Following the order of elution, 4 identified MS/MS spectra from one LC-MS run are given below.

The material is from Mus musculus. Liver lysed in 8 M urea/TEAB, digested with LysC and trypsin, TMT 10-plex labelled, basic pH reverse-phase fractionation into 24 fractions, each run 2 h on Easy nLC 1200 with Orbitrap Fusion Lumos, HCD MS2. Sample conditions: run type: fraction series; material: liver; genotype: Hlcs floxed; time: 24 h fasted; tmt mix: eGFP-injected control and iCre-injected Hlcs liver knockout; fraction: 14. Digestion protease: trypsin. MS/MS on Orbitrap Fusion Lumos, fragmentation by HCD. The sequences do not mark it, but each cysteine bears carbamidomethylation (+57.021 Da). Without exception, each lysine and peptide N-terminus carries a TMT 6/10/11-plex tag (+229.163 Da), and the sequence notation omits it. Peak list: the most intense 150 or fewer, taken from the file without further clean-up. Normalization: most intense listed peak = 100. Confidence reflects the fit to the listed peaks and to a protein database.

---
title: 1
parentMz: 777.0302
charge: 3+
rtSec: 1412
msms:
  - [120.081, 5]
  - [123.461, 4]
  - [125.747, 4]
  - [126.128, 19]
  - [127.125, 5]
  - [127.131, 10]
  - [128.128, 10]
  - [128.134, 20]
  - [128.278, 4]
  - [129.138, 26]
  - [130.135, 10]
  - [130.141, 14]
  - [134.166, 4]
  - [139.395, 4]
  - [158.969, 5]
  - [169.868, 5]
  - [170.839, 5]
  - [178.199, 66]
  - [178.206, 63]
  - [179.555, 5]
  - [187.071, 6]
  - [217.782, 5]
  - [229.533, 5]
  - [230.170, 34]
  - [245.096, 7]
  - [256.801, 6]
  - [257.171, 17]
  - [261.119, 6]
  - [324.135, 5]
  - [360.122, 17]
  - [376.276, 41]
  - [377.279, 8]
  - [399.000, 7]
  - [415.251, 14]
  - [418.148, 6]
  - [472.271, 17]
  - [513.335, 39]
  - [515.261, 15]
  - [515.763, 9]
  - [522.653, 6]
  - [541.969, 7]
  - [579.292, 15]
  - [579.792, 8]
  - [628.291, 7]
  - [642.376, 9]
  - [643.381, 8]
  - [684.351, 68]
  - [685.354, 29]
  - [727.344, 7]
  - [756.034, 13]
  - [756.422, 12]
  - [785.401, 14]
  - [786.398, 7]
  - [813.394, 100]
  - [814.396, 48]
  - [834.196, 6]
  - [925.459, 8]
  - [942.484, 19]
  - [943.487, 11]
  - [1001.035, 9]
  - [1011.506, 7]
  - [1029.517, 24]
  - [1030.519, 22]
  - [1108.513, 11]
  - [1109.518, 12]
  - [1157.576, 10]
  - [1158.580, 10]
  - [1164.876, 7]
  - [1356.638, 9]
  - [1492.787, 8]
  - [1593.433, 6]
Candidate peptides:
1. GQGPDEPM[+15.9949]DGASGENEHK - 0.99
Modified residues: oxidation on M8
Species: Mus musculus
Measured neutral mass: 2328.069 Da
Fragment matches: 126.128: reporter ion | 127.125: reporter ion | 127.131: reporter ion | 128.128: reporter ion | 128.134: reporter ion | 129.138: reporter ion | 130.135: reporter ion | 130.141: reporter ion | 187.071: GE internal | 230.170: tag ion | 245.096: PM[+15.9949] internal | 257.171: y2++ | 360.122: PM[+15.9949]D internal | 376.276: y1 | 377.279: y1 isotope | 415.251: b2 | 472.271: b3 | 513.335: y2 | 515.261: y7++ | 515.763: y7++ isotope | 579.292: y9++ | 579.792: y9++ isotope | 628.291: y10-NH3++ | 642.376: y3 | 684.351: b5 | 685.354: b5 isotope | 756.422: y4 | 785.401: a6 | 786.398: a6 isotope | 813.394: b6 | 814.396: b6 isotope | 925.459: y6-NH3 | 942.484: y6 | 943.487: y6 isotope | 1011.506: y7-H2O | 1029.517: y7 | 1030.519: y7 isotope | 1108.513: b9-CH4SO | 1109.518: b9-CH4SO isotope | 1157.576: y9 | 1158.580: y9 isotope

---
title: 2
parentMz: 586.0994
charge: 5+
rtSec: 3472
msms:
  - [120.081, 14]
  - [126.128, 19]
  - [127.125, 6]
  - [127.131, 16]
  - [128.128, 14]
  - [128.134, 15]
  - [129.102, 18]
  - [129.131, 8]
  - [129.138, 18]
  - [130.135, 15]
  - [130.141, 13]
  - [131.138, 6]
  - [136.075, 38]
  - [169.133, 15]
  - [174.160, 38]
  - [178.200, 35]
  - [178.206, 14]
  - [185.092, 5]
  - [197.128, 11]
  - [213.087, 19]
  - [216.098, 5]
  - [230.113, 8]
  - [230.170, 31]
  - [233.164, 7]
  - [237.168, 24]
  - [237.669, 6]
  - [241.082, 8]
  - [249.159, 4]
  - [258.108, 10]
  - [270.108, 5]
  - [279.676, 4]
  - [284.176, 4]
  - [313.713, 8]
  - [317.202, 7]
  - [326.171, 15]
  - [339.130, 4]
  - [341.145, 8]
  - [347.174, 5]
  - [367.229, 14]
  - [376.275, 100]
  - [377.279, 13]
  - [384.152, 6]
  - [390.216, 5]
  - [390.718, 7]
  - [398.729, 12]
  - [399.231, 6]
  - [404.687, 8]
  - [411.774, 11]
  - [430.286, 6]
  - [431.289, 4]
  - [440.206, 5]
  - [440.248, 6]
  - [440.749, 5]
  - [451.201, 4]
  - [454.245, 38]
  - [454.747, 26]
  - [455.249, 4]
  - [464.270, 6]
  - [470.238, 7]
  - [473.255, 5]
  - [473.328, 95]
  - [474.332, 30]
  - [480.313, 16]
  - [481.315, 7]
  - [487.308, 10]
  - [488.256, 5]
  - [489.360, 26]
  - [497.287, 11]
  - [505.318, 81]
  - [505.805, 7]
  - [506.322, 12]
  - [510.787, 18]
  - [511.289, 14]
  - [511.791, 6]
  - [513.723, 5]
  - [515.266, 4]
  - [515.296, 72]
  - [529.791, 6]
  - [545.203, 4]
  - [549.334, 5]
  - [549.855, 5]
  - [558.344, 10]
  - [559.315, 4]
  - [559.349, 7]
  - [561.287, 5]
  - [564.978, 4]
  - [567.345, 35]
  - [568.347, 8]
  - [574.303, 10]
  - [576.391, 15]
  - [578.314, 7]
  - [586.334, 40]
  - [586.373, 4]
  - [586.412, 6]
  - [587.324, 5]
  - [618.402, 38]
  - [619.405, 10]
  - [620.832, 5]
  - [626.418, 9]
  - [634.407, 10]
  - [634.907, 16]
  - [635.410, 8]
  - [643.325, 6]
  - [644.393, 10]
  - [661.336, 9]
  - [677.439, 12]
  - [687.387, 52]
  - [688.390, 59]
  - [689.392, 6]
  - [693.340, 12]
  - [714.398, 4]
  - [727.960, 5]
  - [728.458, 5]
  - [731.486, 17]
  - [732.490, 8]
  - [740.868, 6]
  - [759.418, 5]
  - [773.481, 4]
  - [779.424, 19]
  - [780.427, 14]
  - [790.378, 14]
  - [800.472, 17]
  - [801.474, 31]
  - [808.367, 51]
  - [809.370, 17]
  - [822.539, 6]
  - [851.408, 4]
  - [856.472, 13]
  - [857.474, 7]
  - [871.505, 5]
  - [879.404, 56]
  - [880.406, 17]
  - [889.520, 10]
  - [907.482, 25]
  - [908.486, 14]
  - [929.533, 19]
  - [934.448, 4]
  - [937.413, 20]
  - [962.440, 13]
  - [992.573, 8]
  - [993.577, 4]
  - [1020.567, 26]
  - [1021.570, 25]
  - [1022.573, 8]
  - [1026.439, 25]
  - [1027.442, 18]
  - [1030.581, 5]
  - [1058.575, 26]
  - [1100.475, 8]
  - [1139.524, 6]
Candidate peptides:
1. HISPDQLPVEYGGTMTDPDGNPK - 0.99
Modified residues: only the fixed ones
Species: Mus musculus
Measured neutral mass: 2925.461 Da
Fragment matches: 126.128: reporter ion | 127.125: reporter ion | 127.131: reporter ion | 128.128: reporter ion | 128.134: reporter ion | 129.131: reporter ion | 129.138: reporter ion | 130.135: reporter ion | 130.141: reporter ion | 131.138: reporter ion | 136.075: imm Y | 216.098: GGT internal | 230.170: tag ion | 237.168: y2++ | 237.669: y2++ isotope | 270.108: PDG internal | 284.176: b3++ | 326.171: PVE internal | 341.145: PDQ internal | 367.229: b1 | 376.275: y1 | 377.279: y1 isotope | 384.152: PDGN internal | 390.216: b5++ | 454.245: b6++ | 454.747: b6++ isotope | 455.249: b6++ 2nd isotope | 473.328: y2 | 474.332: y2 isotope | 480.313: b2 | 481.315: b2 isotope | 510.787: b7++ | 511.289: b7++ isotope | 511.791: b7++ 2nd isotope | 549.334: b3-H2O | 559.315: b8++ | 567.345: b3 | 568.347: b3 isotope | 644.393: y4 | 759.418: y5 | 779.424: b5 | 780.427: b5 isotope | 856.472: y6 | 857.474: y6 isotope | 907.482: b6 | 908.486: b6 isotope | 992.573: a7 | 993.577: a7 isotope | 1020.567: b7 | 1021.570: b7 isotope | 1022.573: b7 2nd isotope
Probable co-eluting peptide: SFNDDAM[+15.9949]LIEK/3 at m/z 586.31, with 464.270: b2 | 505.318: y2 | 578.314: b3 | 618.402: y3 | 693.340: b4 | 731.486: y4 | 808.367: b5 | 879.404: b6 | 1026.439: b7 | 1139.524: b8

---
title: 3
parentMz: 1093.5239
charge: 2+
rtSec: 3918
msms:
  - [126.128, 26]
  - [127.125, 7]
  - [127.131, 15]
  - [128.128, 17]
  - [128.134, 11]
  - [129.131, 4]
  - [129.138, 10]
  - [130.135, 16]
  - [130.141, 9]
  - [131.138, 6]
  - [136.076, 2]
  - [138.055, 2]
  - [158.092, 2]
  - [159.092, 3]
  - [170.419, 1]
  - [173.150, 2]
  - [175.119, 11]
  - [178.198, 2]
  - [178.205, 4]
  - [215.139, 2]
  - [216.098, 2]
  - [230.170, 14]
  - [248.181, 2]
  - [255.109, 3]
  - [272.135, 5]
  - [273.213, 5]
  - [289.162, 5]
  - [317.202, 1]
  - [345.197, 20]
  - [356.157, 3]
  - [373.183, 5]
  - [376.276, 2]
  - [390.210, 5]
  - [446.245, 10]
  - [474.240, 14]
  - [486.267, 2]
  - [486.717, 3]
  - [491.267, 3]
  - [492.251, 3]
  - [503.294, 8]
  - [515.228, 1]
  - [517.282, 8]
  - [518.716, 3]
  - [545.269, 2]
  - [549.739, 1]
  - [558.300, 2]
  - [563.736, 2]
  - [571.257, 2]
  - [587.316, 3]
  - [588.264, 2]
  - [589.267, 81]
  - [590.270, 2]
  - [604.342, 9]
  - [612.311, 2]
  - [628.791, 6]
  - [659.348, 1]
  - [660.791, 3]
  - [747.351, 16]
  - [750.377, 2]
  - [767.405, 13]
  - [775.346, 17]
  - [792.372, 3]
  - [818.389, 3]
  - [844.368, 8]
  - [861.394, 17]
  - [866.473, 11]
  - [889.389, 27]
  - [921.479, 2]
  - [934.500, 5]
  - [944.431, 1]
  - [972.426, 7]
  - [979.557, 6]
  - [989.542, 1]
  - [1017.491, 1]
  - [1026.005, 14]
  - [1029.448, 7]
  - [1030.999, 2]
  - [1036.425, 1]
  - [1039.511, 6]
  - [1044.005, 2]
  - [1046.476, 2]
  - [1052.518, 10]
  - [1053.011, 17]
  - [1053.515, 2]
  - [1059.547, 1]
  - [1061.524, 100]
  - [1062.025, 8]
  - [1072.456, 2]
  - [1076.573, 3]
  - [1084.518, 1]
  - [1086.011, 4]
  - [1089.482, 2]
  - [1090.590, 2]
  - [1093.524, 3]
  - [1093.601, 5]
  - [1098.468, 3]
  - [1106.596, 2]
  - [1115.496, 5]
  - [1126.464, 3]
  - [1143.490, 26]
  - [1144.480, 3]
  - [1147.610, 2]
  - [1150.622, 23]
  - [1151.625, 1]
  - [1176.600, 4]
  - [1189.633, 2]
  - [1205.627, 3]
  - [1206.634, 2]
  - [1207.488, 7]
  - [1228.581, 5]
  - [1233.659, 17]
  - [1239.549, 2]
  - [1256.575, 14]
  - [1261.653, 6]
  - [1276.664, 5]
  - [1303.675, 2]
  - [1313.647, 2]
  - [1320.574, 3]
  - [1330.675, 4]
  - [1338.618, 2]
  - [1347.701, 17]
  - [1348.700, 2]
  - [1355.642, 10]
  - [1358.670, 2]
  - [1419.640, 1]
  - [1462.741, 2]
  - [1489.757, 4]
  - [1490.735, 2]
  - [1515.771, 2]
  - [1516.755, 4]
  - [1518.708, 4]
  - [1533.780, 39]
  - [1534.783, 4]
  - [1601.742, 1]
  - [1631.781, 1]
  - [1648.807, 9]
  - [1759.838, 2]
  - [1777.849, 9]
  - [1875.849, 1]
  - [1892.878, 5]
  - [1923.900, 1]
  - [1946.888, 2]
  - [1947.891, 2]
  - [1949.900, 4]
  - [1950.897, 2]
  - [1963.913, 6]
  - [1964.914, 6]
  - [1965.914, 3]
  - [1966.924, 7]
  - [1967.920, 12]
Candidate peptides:
1. DEDWNM[+15.9949]GNIVYTLTNR - 0.99
Modified residues: oxidation on M6
Measured neutral mass: 2185.033 Da
Fragment matches: 126.128: reporter ion | 127.125: reporter ion | 127.131: reporter ion | 128.128: reporter ion | 128.134: reporter ion | 129.131: reporter ion | 129.138: reporter ion | 130.135: reporter ion | 130.141: reporter ion | 131.138: reporter ion | 136.076: imm Y | 158.092: y1-NH3 | 159.092: imm W | 175.119: y1 | 230.170: tag ion | 272.135: y2-NH3 | 289.162: y2 | 317.202: a1 | 345.197: b1 | 373.183: y3-NH3 | 390.210: y3 | 446.245: a2 | 474.240: b2 | 486.267: y4-NH3 | 503.294: y4 | 571.257: b3-H2O | 587.316: y5-NH3 | 589.267: b3 | 590.270: b3 isotope | 604.342: y5 | 747.351: a4 | 750.377: y6-NH3 | 767.405: y6 | 775.346: b4 | 861.394: a5 | 866.473: y7 | 889.389: b5 | 972.426: b6-CH4SO | 979.557: y8 | 1029.448: b7-CH4SO | 1036.425: b6 | 1061.524: precursor-CH4SO++ | 1062.025: precursor-CH4SO++ isotope | 1076.573: y9-NH3 | 1084.518: precursor-H2O++ | 1093.524: precursor++ | 1143.490: b8-CH4SO | 1150.622: y10 | 1151.625: y10 isotope | 1207.488: b8 | 1233.659: y11-CH4SO | 1256.575: b9-CH4SO | 1320.574: b9 | 1347.701: y12-CH4SO | 1348.700: y12-CH4SO isotope | 1355.642: b10-CH4SO | 1419.640: b10 | 1518.708: b11-CH4SO | 1533.780: y13-CH4SO | 1534.783: y13-CH4SO isotope | 1648.807: y14-CH4SO | 1777.849: y15-CH4SO

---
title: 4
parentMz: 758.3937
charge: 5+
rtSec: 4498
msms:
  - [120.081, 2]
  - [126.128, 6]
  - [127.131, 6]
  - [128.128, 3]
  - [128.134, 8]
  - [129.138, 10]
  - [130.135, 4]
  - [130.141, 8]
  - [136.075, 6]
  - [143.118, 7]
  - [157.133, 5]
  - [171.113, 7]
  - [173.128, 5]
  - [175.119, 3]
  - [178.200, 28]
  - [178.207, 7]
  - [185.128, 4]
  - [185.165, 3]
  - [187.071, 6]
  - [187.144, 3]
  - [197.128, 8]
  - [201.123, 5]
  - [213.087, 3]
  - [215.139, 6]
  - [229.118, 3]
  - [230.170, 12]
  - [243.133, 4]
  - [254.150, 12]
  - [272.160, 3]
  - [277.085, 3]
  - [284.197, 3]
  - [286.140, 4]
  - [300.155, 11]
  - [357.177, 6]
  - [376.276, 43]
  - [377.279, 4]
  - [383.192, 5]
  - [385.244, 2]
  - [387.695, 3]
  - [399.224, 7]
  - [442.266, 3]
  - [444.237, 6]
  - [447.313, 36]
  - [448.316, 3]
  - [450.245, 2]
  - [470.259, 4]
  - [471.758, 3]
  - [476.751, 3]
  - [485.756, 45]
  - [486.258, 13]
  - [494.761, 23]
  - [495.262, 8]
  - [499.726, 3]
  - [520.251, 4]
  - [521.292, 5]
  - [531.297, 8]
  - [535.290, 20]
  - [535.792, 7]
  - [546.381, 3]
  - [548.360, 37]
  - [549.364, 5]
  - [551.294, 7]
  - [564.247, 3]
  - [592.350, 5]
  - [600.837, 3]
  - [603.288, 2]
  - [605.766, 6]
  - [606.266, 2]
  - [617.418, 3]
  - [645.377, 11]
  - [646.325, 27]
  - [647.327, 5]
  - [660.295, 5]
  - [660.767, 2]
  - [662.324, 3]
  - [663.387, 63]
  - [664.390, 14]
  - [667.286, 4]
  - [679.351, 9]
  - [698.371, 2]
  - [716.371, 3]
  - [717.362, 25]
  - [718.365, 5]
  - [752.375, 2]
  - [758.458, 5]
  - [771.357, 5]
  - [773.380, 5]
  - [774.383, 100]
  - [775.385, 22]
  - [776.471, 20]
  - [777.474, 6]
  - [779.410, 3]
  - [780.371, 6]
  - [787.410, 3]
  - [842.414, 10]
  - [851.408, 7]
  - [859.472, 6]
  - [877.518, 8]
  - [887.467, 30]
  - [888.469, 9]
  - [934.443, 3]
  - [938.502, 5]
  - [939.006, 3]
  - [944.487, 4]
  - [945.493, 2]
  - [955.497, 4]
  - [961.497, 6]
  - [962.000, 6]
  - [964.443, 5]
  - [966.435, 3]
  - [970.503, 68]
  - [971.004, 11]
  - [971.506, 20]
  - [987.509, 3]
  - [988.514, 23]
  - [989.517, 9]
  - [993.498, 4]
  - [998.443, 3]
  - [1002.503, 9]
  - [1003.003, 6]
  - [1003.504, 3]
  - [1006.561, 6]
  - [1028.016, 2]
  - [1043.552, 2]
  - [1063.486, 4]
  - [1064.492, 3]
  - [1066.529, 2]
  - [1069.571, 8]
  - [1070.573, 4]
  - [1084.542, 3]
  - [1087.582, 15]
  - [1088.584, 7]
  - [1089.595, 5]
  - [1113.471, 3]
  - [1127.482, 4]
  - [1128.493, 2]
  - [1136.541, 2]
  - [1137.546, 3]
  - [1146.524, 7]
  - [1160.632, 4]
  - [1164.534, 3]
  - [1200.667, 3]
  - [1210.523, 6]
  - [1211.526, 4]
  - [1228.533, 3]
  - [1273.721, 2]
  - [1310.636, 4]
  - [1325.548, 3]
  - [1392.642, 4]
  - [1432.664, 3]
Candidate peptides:
1. SVDDAGITVIGELGLDPGLDHM[+15.9949]LAM[+15.9949]ETIDTAK - 0.98
Modified residues: oxidation on M22 and oxidation on M25
Species: Mus musculus
Measured neutral mass: 3786.932 Da
Fragment matches: 126.128: reporter ion | 127.131: reporter ion | 128.128: reporter ion | 128.134: reporter ion | 129.138: reporter ion | 130.135: reporter ion | 130.141: reporter ion | 143.118: GI-CO internal | 157.133: LA-CO internal | 171.113: GI internal | 173.128: TV-CO internal | 185.128: LA internal | 187.071: DA internal | 187.144: IT-CO internal | 197.128: IT-H2O internal | 201.123: TV internal | 213.087: DP internal | 215.139: IT internal | 229.118: LD internal | 230.170: tag ion | 243.133: EL internal | 254.150: GIT-H2O internal | 272.160: GIT internal | 277.085: M[+15.9949]E internal | 284.197: LGL internal | 286.140: GLD internal | 300.155: IGE internal | 357.177: DAGI internal | 376.276: y1 | 377.279: y1 isotope | 383.192: GLDP internal | 399.224: VIGE internal | 447.313: y2 | 448.316: y2 isotope | 520.251: PGLDH internal | 531.297: b3 | 548.360: y3 | 549.364: y3 isotope | 645.377: y4-H2O | 646.325: b4 | 647.327: b4 isotope | 663.387: y4 | 664.390: y4 isotope | 667.286: PGLDHM[+15.9949] internal | 717.362: b5 | 718.365: b5 isotope | 774.383: b6 | 775.385: b6 isotope | 776.471: y5 | 777.474: y5 isotope | 859.472: a7 | 877.518: y6 | 887.467: b7 | 888.469: b7 isotope | 970.503: b8-H2O | 971.506: b8-H2O isotope | 988.514: b8 | 989.517: b8 isotope | 993.498: y16-H2O++ | 1002.503: y16++ | 1003.003: y16++ isotope | 1003.504: y16++ 2nd isotope | 1006.561: y7 | 1069.571: b9-H2O | 1070.573: b9-H2O isotope | 1087.582: b9 | 1088.584: b9 isotope | 1089.595: y8-CH4SO | 1160.632: y9-CH4SO | 1200.667: b10 | 1273.721: y10-CH4SO